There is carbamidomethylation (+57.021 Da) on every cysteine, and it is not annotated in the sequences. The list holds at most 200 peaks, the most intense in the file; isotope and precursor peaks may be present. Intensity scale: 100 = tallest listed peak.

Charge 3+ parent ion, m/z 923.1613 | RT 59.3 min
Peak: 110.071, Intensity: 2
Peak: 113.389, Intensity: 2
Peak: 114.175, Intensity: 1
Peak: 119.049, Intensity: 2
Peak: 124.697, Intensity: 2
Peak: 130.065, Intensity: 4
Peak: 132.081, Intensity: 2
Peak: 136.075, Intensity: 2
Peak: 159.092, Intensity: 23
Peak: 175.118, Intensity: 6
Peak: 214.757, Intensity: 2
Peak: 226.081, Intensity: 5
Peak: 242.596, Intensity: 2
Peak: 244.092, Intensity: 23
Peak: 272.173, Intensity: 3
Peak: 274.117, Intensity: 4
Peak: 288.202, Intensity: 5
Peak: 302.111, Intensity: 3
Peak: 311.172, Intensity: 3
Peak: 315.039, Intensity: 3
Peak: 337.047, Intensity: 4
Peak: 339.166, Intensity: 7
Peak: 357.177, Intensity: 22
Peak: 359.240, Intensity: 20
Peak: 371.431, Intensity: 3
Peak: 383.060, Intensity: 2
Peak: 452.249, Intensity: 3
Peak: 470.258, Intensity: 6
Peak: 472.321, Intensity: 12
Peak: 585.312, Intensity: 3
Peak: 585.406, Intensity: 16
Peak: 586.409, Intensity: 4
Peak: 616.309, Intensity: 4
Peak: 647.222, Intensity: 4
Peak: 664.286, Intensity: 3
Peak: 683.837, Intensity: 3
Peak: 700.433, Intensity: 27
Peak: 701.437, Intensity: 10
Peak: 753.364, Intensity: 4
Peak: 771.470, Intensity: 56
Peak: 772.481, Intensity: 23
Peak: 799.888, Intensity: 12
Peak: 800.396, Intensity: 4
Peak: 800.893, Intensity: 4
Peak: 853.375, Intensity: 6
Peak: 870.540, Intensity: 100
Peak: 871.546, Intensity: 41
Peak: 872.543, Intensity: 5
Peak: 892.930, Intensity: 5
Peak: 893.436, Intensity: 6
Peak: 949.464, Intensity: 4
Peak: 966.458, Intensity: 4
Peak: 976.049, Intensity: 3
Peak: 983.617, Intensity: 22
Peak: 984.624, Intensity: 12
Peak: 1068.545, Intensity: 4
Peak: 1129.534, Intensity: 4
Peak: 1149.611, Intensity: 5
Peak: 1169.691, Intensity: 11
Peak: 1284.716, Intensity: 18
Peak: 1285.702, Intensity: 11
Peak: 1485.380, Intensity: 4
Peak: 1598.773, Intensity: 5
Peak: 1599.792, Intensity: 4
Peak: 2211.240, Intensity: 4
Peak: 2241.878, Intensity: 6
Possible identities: {"ENIIYLANHQSTVDWIVADILAIR": "confident"}
Chemical formula: C126H199N33O37; Calculated monoisotopic mass: 2766.4705 Da; Mass error: -3.0 ppm; From protein: 1-acyl-sn-glycerol-3-phosphate acyltransferase epsilon (AGPAT5, Q9NUQ2); Neutral mass: 2766.462 Da
Labelled peaks: 175.118: y1 | 288.202: y2 | 359.240: y3 | 472.321: y4 | 585.406: y5 | 700.433: y6 | 771.470: y7 | 870.540: y8 | 983.617: y9 | 1169.691: y10 | 1284.716: y11 | 1149.611: y20++ | 244.092: b2 | 357.177: b3 | 470.258: b4 | 1068.545: b9 | 1598.773: b14 | 799.888: b14++ | 892.930: b15++ | 949.464: b16++ | 226.081: b2-H2O | 339.166: b3-H2O | 452.249: b4-H2O | 683.837: b12-H2O++ | 274.117: int DW-CO | 302.111: int DW | 110.071: imm(H) | 136.075: imm(Y) | 159.092: imm(W) | 586.409: y5 isotope | 701.437: y6 isotope | 800.396: b14++ isotope | 800.893: b14++ 2nd isotope | 871.546: y8 isotope | 872.543: y8 2nd isotope | 893.436: b15++ isotope | 984.624: y9 isotope

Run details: Derived from Homo sapiens. Digest: trypsin. Fragmented by HCD.